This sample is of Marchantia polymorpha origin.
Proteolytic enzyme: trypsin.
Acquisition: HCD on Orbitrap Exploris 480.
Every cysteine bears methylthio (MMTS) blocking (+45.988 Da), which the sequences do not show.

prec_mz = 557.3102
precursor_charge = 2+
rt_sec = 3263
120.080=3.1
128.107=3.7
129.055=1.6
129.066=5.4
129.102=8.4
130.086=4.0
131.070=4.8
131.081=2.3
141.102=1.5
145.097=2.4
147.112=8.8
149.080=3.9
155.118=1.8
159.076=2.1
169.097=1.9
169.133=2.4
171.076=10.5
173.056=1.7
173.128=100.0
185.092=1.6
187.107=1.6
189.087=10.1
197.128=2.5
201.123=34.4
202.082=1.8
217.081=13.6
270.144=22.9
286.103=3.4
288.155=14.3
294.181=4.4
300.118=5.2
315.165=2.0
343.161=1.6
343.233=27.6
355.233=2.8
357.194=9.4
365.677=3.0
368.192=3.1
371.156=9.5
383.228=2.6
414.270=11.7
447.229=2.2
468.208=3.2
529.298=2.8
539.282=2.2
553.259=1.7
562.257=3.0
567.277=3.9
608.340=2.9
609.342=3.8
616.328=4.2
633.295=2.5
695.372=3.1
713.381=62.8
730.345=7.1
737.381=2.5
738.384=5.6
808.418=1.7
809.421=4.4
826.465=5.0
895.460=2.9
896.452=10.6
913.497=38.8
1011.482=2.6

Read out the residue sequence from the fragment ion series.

Charge 2+ and m/z 557.3102 put the neutral mass of the precursor at 1112.606 Da.

y ladder as read from the C-terminus, with water plus a proton (19.018) as the base:
y1 147.112: +128.094 = K
y3 343.233: +196.121 = a gap (could be P + V, in either order)
y4 414.270: +71.037 = A
y5 529.298: +115.028 = D
y6 616.328: +87.030 = S
y7 713.381: +97.053 = P
y8 826.465: +113.084 = L/I
y9 913.497: +87.032 = S
Difference between MH+ and the last y ion: 200.12 = a gap (could be L/I + S, or T + V, in either order)

Reading from the N-terminal end, the b series starts at a proton (1.007):
b2 201.123: +200.116 = a gap (could be L/I + S, or T + V, in either order)
b3 288.155: +87.032 = S

Together the steps give {200.116}SLPSDA{196.121}K, with each open stretch written as its mass. I and L are not distinguished.

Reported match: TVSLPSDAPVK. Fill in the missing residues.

200.116: TV, 200.116 by calculation
196.121: PV, 196.121 by calculation
Total: 1112.608 Da calculated, 1112.606 Da from the precursor.

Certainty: 0.99
Interpreted peaks:
mz,ion
129.10,y1-H2O
130.09,y1-NH3
141.10,int. AP-CO
147.11,y1
169.10,int. AP
169.13,int. PV-CO
173.13,a2
185.09,int. PS
187.11,int. VS
197.13,int. PV
201.12,b2
270.14,b3-H2O
288.16,b3
300.12,int. PSD
343.23,y3
357.19,y7^2+
371.16,int. PSDA
383.23,b4-H2O
414.27,y4
468.21,int. PSDAP
529.30,y5
567.28,int. PSDAPV
616.33,y6
695.37,y7-H2O
713.38,y7
826.47,y8
913.50,y9